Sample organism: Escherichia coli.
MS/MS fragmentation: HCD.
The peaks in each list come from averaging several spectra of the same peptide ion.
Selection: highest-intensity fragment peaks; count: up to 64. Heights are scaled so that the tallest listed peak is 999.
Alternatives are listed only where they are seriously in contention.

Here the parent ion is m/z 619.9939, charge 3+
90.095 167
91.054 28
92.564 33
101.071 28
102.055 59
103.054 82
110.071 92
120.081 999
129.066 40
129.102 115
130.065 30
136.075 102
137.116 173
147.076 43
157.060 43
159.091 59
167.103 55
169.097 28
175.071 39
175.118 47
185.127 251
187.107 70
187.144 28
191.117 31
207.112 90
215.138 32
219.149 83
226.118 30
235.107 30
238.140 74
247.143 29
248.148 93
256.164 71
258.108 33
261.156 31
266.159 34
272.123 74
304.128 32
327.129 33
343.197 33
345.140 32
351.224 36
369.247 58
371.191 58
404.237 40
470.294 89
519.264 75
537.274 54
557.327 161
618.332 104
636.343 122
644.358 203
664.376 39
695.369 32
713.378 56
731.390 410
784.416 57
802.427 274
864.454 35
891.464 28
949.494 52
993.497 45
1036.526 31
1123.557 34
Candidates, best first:
1) EK[+8.0142]GVDVVSSFASSSTLAR[+10.0083] | confident
PTMs: a heavy SILAC label on K2 and a heavy SILAC label on R18; Chemical formula: C66[13C]12H130N16[15N]6O29; Monoisotopic mass: 1856.9599 Da; Cleavages seen: 14 of 17; Protein: Molybdate-binding protein ModA (modA, P37329); Protein positions: 51-68; Order not shown by the fragments: E1-K2, G3-D5
Peaks accounted for: a1 at 102.055, imm(F) at 120.081, internal SS-CO at 147.076, internal SS-H2O at 157.060, internal VS-H2O at 169.097, internal SS at 175.071, y1 at 185.127, internal VS at 187.107, internal TL-CO at 187.144, internal SF-CO at 207.112, internal TL at 215.138, internal SF at 235.107, b2-H2O at 248.148, y2 at 256.164, b2 at 266.159, internal GVD at 272.123, y3 at 369.247, internal GVDV at 371.191, b4-H2O at 404.237, y4 at 470.294, b5-H2O at 519.264, b5 at 537.274, y5 at 557.327, b6-H2O at 618.332, b6 at 636.343, y6 at 644.358, y7-H2O at 713.378, y7 at 731.390, y8-H2O at 784.416, y8 at 802.427, b9-H2O at 891.464, y9 at 949.494, y10 at 1036.526, y11 at 1123.557